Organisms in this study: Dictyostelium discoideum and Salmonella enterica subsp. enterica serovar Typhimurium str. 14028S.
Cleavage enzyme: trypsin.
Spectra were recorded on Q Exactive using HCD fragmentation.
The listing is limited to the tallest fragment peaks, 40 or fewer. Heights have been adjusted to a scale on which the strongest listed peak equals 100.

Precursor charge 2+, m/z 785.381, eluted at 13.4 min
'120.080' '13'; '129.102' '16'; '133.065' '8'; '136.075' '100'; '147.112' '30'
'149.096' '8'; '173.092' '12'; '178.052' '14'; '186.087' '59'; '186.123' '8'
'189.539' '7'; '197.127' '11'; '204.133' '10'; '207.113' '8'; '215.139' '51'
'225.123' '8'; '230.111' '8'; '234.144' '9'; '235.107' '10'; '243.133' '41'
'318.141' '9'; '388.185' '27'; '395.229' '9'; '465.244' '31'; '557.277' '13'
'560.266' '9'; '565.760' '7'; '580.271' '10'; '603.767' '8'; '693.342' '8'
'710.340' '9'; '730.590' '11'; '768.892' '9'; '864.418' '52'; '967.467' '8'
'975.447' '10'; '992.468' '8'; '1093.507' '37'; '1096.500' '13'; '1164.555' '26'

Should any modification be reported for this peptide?
No reportable modification.

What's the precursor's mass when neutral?
1568.747 Da, found by subtracting 1.00728 from the m/z and multiplying the difference by 2.

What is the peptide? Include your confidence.
1) ELYATQGNLDGGFGK | near certain

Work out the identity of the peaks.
[(120.080, "immonium F"), (129.102, "y(1)-H2O"), (136.075, "immonium Y"), (147.112, "y(1)"), (173.092, "internal AT"), (186.087, "internal QG"), (186.123, "y(2)-H2O"), (204.133, "y(2)"), (207.113, "internal YA-CO"), (215.139, "a(2)"), (225.123, "b(2)-H2O"), (230.111, "internal TQ"), (235.107, "internal YA"), (243.133, "b(2)"), (388.185, "b(3)-H2O"), (465.244, "y(5)"), (560.266, "b(5)-H2O"), (580.271, "y(6)"), (864.418, "y(9)"), (975.447, "y(10)-NH3"), (992.468, "y(10)"), (1164.555, "y(12)")]

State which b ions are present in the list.
b2.

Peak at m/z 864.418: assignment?
m/z 864.418 = y(9); the last 9 residues (GNLDGGFGK), charge 1+.